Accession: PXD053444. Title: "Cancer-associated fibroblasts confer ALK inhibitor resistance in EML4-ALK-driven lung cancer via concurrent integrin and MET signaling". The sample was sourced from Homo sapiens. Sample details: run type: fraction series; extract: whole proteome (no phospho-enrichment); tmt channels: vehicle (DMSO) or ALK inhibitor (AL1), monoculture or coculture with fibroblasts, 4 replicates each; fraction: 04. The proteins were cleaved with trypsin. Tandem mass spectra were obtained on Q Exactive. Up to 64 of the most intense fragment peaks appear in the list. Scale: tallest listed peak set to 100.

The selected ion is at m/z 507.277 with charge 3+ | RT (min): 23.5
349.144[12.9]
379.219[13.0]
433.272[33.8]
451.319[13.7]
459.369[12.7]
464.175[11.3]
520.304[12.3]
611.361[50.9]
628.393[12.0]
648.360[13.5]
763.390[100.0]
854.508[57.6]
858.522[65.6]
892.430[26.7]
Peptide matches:
* (tmtpro)-QSQDEPLRSR, 0.99
Modifications: a TMTpro tag on the N-terminus
Matched intensity: 60%
Backbone bonds with an ion: 5 of 9
Species: Homo sapiens
Order taken from the database: P6-R10
Annotated peaks: 379.219 (y(6)²⁺), 433.272 (b(1)), 520.304 (b(2)), 611.361 (y(5)-NH3), 628.393 (y(5)), 648.360 (b(3)), 763.390 (b(4)), 892.430 (b(5))